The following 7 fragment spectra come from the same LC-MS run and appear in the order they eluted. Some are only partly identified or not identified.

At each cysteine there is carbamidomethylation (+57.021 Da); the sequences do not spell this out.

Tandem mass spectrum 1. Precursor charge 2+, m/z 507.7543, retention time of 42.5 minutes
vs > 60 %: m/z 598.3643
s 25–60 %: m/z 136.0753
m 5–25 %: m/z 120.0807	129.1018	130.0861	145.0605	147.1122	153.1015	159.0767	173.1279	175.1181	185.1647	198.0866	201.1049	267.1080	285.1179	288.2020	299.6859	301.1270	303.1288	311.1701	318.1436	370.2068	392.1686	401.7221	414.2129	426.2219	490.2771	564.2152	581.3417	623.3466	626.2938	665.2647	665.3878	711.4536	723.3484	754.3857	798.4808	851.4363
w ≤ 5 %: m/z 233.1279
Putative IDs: unknown

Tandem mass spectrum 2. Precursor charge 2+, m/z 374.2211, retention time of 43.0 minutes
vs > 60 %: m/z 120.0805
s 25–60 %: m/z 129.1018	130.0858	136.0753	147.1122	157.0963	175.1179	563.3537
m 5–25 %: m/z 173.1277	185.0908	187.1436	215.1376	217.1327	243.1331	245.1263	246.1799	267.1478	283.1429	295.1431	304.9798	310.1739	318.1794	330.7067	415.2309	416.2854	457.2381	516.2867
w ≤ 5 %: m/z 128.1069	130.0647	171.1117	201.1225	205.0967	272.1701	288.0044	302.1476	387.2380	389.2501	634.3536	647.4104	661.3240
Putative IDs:
1) SPFGIVK	0.90
Chemical formula: C36H58N8O9; Explained intensity: 67%; Bond coverage: 5 of 6
Peak assignments: {"120.0805": "immonium F", "147.1122": "y1", "129.1018": "y1-18", "130.0858": "y1-17", "157.0963": "a2", "563.3537": "y5", "246.1799": "y2", "416.2854": "y4", "217.1327": "internal-PF-28", "330.7067": "y6^2", "185.0908": "b2", "318.1794": "internal-FGI", "415.2309": "internal-PFGI", "245.1263": "internal-PF", "205.0967": "internal-FG", "302.1476": "internal-PFG", "171.1117": "internal-GI"}

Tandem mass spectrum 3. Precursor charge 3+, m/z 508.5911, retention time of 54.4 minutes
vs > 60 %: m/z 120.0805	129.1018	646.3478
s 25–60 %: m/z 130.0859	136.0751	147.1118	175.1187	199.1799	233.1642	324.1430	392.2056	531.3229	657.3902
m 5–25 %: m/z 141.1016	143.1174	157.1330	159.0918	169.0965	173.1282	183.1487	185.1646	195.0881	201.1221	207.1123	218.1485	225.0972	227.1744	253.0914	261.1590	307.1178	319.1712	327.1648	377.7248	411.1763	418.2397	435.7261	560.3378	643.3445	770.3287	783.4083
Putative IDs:
1) WHSLMDPPGTALAK	0.99
Chemical formula: C69H106N18O19S; Explained intensity: 33%; Bond coverage: 7 of 13; Taxon: Mus musculus
Peak assignments: {"129.1018": "y1-18", "657.3902": "y7", "324.1430": "b2", "147.1118": "y1", "130.0859": "y1-17", "377.7248": "y8^2", "560.3378": "y6", "770.3287": "b6", "201.1221": "y2-17", "327.1648": "internal-PGTA", "218.1485": "y2", "411.1763": "b3", "159.0918": "immonium W"}

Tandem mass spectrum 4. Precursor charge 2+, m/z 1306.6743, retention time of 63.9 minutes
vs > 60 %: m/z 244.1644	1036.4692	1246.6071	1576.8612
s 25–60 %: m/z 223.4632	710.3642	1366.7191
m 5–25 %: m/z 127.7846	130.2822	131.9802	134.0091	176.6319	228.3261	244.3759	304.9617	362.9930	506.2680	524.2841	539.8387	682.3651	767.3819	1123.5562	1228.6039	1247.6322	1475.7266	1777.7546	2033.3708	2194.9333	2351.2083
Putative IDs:
1) ATLTHWGPGDPLPGPTQGSVGQTIPK	0.60
Peak assignments: {"1036.4692": "b10", "244.1644": "y2", "1576.8612": "y16", "1246.6071": "b12", "710.3642": "b6", "1366.7191": "y14", "524.2841": "b5", "767.3819": "b7", "682.3651": "a6", "506.2680": "b5-18", "1228.6039": "b12-18", "2351.2083": "b24-18"}

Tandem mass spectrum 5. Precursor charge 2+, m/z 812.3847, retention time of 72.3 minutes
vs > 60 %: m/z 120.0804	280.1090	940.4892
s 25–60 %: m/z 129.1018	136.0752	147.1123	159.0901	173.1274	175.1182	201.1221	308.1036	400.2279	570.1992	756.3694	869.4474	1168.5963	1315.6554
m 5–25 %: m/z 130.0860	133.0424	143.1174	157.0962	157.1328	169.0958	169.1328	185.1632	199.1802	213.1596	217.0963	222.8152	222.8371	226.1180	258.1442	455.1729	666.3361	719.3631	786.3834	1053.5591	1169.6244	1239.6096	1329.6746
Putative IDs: no reliable match

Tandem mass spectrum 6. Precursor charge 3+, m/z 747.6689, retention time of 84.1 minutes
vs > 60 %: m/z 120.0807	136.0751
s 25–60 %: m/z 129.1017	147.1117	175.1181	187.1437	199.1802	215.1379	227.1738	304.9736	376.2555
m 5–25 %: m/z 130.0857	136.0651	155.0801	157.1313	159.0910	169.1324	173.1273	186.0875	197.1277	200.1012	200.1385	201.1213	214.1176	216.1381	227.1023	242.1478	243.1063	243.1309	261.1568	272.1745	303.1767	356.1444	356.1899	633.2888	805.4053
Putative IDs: no peptide assigned

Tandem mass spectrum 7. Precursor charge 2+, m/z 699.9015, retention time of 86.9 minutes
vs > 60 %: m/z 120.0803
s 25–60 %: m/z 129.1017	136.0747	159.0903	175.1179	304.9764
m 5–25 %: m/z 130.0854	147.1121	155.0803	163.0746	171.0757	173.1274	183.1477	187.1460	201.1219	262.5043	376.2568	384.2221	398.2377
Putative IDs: no peptide assigned

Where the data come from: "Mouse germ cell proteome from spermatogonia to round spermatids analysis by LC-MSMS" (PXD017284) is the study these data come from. In terms of species, the sample is from Mus musculus. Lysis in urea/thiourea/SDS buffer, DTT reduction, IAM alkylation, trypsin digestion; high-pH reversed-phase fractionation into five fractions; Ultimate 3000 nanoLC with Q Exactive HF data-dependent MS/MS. Experimental condition: material: male germ cells; fraction: fraction 4. The proteins were cleaved with trypsin. Run on Q Exactive HF, fragmented with HCD.